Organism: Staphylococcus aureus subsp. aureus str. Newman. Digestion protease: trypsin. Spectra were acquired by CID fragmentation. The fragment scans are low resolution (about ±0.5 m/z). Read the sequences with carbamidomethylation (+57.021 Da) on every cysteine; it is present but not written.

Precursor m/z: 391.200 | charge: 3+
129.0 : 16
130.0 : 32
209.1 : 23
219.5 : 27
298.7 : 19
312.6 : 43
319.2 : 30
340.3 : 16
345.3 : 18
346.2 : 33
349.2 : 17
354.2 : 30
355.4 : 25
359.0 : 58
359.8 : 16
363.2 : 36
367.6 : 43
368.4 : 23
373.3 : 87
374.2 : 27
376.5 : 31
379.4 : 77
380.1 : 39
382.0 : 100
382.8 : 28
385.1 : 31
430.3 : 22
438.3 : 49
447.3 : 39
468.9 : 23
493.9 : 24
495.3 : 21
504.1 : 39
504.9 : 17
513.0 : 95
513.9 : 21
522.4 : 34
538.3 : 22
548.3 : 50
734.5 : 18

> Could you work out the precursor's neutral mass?
1170.578 Da = 3 × (m/z − 1.00728).

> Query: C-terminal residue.
K, that is, lysine.

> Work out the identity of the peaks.
319.2,y(3) +TAK
447.3,y(4) +Q
548.3,y(5) +T
734.5,y(6) +W
367.6,y(6) 2+
493.9,y(8) 2+ +HD
438.3,b(4)
219.5,b(4) 2+
312.6,b(5) 2+ +W
209.1,b(5) 3+
363.2,b(6) 2+ +T
129.0,y(1)-H2O
430.3,y(4)-NH3
354.2,b(6)-H2O 2+
468.9,b(8)-H2O 2+

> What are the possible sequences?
{"GKHDWTQTAK": "99%"}